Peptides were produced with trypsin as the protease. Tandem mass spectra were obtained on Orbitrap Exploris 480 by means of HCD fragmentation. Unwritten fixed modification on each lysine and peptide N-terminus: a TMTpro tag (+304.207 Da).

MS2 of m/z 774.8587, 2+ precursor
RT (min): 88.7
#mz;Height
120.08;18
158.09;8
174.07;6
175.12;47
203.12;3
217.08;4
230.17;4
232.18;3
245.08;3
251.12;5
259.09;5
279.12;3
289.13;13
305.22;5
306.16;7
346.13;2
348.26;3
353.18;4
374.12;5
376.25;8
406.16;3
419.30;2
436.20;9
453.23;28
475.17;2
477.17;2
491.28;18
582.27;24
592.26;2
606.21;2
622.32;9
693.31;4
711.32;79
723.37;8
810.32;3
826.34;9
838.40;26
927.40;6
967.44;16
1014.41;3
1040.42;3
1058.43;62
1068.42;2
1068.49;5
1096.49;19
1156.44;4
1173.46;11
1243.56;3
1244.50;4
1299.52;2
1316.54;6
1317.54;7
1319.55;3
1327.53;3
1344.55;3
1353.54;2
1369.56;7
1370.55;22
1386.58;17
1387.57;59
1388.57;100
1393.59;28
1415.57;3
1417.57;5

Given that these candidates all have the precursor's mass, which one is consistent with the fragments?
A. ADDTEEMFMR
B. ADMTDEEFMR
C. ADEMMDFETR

Best fit: B
The counts of b and y ions that match are 9 for A, 17 for B and 5 for C.

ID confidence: 0.99
Explained peaks: {"120.08": "immonium F", "158.09": "y1-NH3", "175.12": "y1", "217.08": "int. TD", "245.08": "int. DE", "251.12": "int. FM-CO", "259.09": "int. EE", "279.12": "int. FM", "289.13": "y2-NH3", "305.22": "cleaved tag", "306.16": "y2", "346.13": "int. TDE", "348.26": "a1", "374.12": "int. DEE", "376.25": "b1", "406.16": "int. EEF", "436.20": "y3-NH3", "453.23": "y3", "475.17": "int. TDEE", "477.17": "int. MTDE", "491.28": "b2", "582.27": "y4", "622.32": "b3", "693.31": "y5-H2O", "711.32": "y5", "723.37": "b4", "826.34": "y6", "838.40": "b5", "927.40": "y7", "967.44": "b6", "1040.42": "y8-H2O", "1058.43": "y8", "1068.49": "a7", "1096.49": "b7", "1156.44": "y9-NH3", "1173.46": "y9", "1243.56": "b8"}